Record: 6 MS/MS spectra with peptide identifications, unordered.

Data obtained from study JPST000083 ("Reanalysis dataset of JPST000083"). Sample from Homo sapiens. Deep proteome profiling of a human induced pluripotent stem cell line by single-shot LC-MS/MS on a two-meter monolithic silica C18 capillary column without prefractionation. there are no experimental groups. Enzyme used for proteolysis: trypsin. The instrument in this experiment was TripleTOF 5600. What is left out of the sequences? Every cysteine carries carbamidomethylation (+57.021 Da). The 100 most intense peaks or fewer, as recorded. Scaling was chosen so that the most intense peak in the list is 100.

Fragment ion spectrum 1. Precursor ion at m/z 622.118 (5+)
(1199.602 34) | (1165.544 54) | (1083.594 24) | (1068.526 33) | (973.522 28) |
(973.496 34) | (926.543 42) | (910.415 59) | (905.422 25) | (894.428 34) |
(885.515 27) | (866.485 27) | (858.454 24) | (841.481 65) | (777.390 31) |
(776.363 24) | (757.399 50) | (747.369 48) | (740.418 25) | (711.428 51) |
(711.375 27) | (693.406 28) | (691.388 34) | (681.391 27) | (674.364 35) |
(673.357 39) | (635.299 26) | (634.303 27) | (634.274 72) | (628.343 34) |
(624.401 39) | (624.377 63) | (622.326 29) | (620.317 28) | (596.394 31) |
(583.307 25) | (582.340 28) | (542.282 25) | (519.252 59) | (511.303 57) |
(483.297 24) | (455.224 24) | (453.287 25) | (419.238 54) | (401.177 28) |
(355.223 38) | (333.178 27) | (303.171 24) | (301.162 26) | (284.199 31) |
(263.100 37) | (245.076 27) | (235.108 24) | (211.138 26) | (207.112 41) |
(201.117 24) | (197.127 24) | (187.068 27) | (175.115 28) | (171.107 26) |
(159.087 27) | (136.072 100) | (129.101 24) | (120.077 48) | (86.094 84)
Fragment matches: immonium Y (136.072) | immonium L/I (86.094) | y5 (634.274) | y4 (519.252) | y7 (910.415) | y10 (1165.544) | y6 (747.369) | b9 (926.543) | b6 (628.343) | b3 (284.199) | y1 (175.115) | y2 (303.171)
Possible sequences: {"VALALCLGKPADVYLIDEPSAYLDSEQR": 0.90}
Formula: C138H220N34O45S
Bond coverage: 10 of 27
Source protein: ATP-binding cassette sub-family E member 1 (ABCE1, P61221)
Organism: Homo sapiens
Order not fixed by the main ion series: V1-L3, A4-C6, L7-K9, P10-E18, P19-A21, S25-E26

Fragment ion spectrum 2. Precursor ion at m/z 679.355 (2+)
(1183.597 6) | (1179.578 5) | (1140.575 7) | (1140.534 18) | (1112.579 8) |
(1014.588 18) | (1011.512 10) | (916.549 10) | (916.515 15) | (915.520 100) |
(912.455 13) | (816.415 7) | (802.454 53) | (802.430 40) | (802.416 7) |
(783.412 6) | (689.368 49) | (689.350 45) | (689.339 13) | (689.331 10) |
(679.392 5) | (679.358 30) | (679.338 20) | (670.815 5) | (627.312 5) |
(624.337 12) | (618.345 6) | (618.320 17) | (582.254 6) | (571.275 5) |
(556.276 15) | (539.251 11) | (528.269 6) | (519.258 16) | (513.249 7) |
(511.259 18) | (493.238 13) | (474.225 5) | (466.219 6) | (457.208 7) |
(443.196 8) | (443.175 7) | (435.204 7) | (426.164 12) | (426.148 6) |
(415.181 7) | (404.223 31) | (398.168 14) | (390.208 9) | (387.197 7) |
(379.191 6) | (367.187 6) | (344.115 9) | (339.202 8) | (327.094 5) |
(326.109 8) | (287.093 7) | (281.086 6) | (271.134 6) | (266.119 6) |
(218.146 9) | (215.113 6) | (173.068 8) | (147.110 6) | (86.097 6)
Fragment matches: y9 (915.520) | y7 (689.350) | y8 (802.430) | y4 (404.223) | parent²⁺ (679.358) | y10 (1014.588) | y6 (618.320) | y5 (519.258) | b6 (556.276) | b5-NH3 (426.164) | b6-NH3 (539.251) | b4 (344.115) | b5 (443.196) | b4-H2O (326.109) | y4-NH3 (387.197) | immonium L/I (86.097) | y2-NH3 (215.113) | b13 (1183.597) | b4-NH3 (327.094)
Possible sequences: {"GDGNVLIAVDTAGR": 0.99}
Formula: C56H96N18O21
Bond coverage: 8 of 13
Source protein: Cleavage and polyadenylation specificity factor subunit 2 (CPSF2, Q9P2I0)
Organism: Homo sapiens
Order not fixed by the main ion series: G1-N4, T11-G13

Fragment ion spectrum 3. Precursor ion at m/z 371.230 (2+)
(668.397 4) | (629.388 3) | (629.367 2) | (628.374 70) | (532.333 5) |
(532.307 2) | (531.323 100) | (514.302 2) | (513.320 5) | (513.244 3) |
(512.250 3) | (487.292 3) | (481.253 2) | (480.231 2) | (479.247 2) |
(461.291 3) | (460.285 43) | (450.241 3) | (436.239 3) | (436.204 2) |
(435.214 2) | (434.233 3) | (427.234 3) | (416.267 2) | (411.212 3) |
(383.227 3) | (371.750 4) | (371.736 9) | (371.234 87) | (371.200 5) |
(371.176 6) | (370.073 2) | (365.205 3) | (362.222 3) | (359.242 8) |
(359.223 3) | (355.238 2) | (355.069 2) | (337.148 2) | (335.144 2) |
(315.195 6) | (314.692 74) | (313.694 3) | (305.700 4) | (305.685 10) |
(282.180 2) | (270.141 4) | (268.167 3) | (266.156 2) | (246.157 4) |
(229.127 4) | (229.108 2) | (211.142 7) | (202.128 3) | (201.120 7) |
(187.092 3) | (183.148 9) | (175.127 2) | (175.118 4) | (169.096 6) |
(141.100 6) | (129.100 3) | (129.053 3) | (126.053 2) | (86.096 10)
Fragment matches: y5 (531.323) | parent²⁺ (371.234) | y6²⁺ (314.692) | y6 (628.374) | y4 (460.285) | y6-H2O²⁺ (305.685) | immonium L/I (86.096) | a2 (183.148) | parent²⁺+i (371.736) | y3 (359.242) | b2 (211.142) | internal-PA-CO (141.100) | internal-PA (169.096) | y6²⁺+i (315.195) | y5-H2O (513.320) | y1 (175.118) | y2-NH3 (229.127) | internal-PAT (270.141) | y2 (246.157) | parent-H2O²⁺ (362.222) | b4 (383.227) | y4+i (461.291) | y5-NH3 (514.302) | b3 (282.180)
Possible sequences: {"LPATIAR": 0.90}
Formula: C33H60N10O9
Bond coverage: 6 of 6
Source protein: Chromodomain-helicase-DNA-binding protein 4 (CHD4, Q14839)
Organism: Homo sapiens
Order not fixed by the main ion series: none

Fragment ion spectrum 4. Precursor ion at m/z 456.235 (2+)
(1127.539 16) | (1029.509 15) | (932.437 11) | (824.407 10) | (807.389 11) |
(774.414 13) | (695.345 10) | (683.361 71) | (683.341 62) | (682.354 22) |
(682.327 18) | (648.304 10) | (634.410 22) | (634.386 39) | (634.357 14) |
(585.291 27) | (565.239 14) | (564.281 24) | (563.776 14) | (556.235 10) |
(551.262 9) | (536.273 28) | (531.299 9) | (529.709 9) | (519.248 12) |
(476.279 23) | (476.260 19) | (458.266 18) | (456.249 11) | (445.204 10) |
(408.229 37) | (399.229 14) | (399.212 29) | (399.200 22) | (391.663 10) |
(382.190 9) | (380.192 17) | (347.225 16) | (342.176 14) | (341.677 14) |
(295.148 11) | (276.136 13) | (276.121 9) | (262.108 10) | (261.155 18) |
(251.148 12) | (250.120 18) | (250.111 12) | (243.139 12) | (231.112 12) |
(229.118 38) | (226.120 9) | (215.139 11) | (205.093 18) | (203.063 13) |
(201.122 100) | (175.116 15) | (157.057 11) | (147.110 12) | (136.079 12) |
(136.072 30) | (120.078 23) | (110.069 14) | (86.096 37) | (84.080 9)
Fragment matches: a2 (201.122) | y5 (683.361) | b2 (229.118) | immonium L/I (86.096) | y3 (408.229) | y4 (536.273) | immonium F (120.078) | y2 (261.155) | y5²⁺ (342.176) | y4-NH3 (519.248) | y1 (147.110) | immonium K-NH3 (84.080)
Possible sequences: {"DLFQFNK": 0.99}
Formula: C43H62N10O12
Bond coverage: 5 of 6
Source protein: LLGL scribble cell polarity complex component 2 (LLGL2, Q6P1M3)
Organism: Homo sapiens
Order not fixed by the main ion series: D1-L2

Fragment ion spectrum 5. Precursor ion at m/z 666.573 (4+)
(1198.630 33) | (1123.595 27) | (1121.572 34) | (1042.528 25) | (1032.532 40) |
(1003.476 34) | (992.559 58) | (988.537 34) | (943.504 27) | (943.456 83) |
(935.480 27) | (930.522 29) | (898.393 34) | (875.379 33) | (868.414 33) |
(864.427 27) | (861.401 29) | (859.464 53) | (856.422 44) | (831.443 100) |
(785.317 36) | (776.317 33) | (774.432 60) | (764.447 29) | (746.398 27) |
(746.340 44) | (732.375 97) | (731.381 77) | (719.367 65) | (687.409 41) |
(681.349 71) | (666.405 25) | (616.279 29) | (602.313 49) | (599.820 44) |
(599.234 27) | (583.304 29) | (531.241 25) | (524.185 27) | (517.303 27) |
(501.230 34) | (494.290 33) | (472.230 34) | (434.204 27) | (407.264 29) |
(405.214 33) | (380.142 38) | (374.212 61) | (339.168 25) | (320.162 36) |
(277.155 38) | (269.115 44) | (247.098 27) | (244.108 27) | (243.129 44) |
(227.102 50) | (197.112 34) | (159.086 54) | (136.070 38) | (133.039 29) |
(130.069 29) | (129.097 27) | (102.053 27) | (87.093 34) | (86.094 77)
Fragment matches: y8 (943.456) | immonium L/I (86.094) | y12²⁺ (681.349) | y6 (719.367) | y11²⁺ (599.820) | y7 (856.422) | b2 (277.155) | internal-YGV (320.162) | y8²⁺ (472.230) | b3 (405.214) | y11 (1198.630) | y10-H2O (1123.595) | internal-PEGEEG (599.234) | y9 (1042.528)
Possible sequences: {"IYQPEGEEGWLYGVVSHQDSITR": 0.90}
Formula: C119H175N31O39
Bond coverage: 8 of 22
Source protein: Lysine-specific demethylase 3B (KDM3B, Q7LBC6)
Organism: Homo sapiens
Order not fixed by the main ion series: I1-Y2, P4-L11, G13-V14, Q18-R23

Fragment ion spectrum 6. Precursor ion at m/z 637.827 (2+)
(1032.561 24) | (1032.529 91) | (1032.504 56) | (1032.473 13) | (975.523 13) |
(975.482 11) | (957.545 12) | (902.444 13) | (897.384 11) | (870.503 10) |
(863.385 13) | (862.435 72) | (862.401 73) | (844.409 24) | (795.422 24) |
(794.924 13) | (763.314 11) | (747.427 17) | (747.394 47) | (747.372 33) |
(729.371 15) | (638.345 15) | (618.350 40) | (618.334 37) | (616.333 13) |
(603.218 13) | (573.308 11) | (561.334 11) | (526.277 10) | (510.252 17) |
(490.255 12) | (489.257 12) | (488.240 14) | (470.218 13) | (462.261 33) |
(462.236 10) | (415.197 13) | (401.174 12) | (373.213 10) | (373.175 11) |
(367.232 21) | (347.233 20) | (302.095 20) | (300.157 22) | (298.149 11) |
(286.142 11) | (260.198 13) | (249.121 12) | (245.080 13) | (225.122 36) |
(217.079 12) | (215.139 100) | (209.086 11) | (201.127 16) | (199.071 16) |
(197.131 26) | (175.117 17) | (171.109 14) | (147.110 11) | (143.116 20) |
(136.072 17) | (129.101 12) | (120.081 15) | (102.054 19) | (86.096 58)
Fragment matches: a2 (215.139) | y10 (1032.529) | y8 (862.435) | immonium L/I (86.096) | y7 (747.394) | y6 (618.350) | b2-H2O (225.122) | y4 (462.261) | y8-H2O (844.409) | b3 (300.157) | y3 (347.233) | a1 (102.054) | b5-H2O (510.252) | internal-SL (201.127) | y7-H2O (729.371) | internal-DE (245.080) | y9 (975.523) | y2 (260.198) | internal-GLD (286.142) | y11²⁺ (573.308) | y5 (561.334)
Possible sequences: {"ELGLDEGVDSLK": 0.99}
Formula: C54H91N13O22
Bond coverage: 10 of 11
Source protein: DnaJ homolog subfamily C member 9 (DNAJC9, Q8WXX5)
Organism: Homo sapiens
Order not fixed by the main ion series: L11-K12